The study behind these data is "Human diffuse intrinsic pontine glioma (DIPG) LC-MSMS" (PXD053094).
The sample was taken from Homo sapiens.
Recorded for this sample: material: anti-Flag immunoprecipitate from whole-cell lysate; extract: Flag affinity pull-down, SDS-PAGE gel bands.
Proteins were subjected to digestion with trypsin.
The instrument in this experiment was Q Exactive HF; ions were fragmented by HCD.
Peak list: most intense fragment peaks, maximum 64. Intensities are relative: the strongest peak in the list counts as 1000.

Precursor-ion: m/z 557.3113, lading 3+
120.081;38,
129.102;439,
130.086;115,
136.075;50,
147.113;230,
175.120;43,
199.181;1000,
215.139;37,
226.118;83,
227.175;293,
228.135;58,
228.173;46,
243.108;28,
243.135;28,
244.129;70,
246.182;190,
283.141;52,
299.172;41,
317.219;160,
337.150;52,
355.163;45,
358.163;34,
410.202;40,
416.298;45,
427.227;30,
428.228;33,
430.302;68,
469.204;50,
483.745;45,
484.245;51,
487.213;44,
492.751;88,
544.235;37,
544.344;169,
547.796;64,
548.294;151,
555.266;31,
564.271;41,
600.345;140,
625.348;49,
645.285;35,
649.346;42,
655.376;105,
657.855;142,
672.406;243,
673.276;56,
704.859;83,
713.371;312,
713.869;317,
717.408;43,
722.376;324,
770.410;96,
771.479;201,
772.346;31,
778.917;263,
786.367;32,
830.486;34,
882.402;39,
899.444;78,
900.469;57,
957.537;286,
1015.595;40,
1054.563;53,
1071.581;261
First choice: LLEDKNGEVQNLAVK
Conf.: very high, 99%
Not ruled out: none in contention
Molecular formula: C72H124N20O25; Theoretical neutral mass: 1668.9046 Da; Intensity explained: 75%; Bonds covered: 14 of 14; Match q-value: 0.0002; Precursor neutral mass: 1668.912 Da; Residues the ladder does not order: none
Fragment assignments: y1-18 at 129.102, y1-17 at 130.086, y1 at 147.113, a2 at 199.181, internal LE-28 at 215.139, b2 at 227.175, internal VQ at 228.135, y2-18 at 228.173, internal QN at 243.108, internal LE at 243.135, internal DK at 244.129, y2 at 246.182, internal NLA at 299.172, y3 at 317.219, internal LED at 358.163, y4 at 430.302, internal EDKN at 487.213, y5 at 544.344, y11^2 at 600.345, y12-17^2 at 649.346, y6-17 at 655.376, y12^2 at 657.855, y6 at 672.406, y13-17^2 at 713.869, y13^2 at 722.376, b7 at 770.410, y7 at 771.479, y14^2 at 778.917, b8 at 899.444, y9 at 957.537, y10-17 at 1054.563, y10 at 1071.581